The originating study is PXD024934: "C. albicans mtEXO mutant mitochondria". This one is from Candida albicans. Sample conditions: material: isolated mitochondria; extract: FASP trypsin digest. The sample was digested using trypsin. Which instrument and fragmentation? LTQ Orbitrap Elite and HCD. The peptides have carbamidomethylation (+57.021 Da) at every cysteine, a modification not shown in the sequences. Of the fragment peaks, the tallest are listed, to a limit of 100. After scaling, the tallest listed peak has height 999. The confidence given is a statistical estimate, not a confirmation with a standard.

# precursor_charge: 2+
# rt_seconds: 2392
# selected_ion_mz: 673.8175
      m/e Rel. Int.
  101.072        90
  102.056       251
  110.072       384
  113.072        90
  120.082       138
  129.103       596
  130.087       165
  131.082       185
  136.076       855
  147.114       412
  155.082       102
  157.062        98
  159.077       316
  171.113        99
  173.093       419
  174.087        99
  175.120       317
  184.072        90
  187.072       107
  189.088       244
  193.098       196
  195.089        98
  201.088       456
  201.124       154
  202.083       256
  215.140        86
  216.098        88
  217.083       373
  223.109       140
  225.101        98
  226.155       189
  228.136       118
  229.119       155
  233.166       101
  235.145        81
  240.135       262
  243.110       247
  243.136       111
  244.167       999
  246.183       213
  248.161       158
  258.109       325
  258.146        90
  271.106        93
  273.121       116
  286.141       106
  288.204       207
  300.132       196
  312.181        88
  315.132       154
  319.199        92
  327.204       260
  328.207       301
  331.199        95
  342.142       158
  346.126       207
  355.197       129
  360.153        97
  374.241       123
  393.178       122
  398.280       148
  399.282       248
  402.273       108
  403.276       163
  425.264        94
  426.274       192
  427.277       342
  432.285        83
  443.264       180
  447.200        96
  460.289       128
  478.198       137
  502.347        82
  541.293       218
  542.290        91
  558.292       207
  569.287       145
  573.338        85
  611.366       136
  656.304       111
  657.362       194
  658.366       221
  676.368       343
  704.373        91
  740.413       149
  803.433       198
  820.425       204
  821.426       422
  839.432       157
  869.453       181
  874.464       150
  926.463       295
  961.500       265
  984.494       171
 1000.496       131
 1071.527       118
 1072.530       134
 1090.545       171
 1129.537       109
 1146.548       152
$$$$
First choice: AEGYSYTDANKK
Confidence: 0.99
Modified residues: none
Mass error: +4.0 ppm
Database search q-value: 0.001
Protein match: Cytochrome c (CYC1, P53698)
Protein positions: 50-61
Organism: Candida albicans
Neutral mass: 1345.620 Da
Peptide ends: one end was not made by the enzyme
Order taken from the database: A1-E2, T7-D8, A9-K11
Assignments:
immonium E	102.056
y1-H2O+	129.103
y1-NH3+	130.087
immonium Y	136.076
y1+	147.114
a2+	173.093
b2+	201.088
b3+	258.109
y4-NH3+	443.264
y4+	460.289
y5-NH3+	558.292
y6+	676.368
y7-H2O+	821.426
y7+	839.432
y8+	926.463
y10+	1146.548